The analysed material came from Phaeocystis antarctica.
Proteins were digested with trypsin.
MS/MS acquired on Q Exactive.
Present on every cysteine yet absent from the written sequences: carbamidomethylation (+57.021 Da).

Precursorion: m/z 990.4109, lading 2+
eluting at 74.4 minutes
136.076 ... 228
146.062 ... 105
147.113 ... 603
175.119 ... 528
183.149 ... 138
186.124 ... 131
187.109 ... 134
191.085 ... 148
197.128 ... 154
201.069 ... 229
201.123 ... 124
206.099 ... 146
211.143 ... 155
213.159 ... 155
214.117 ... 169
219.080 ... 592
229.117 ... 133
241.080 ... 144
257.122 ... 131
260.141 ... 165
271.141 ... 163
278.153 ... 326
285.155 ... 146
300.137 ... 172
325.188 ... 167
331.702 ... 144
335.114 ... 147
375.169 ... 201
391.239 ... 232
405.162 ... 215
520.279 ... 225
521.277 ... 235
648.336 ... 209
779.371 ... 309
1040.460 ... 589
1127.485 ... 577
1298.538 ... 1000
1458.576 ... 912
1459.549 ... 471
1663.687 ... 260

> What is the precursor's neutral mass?
The m/z less the proton mass (1.00728), all multiplied by 2, is 1978.807 Da.

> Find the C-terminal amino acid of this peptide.
K = lysine.

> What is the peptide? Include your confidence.
MSVGFCGNSTCMQEIMK
Conf.: 99%
Other possibilities: none

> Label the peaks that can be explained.
1298.538,y11
1458.576,y12
147.113,y1
219.080,b2
1040.460,y8
1127.485,y9
278.153,y2
779.371,y6
391.239,y3
201.069,b2-H2O
520.279,y4
648.336,y5
375.169,b4
300.137,b3-H2O
260.141,y2-H2O
191.085,a2
187.109,internal SV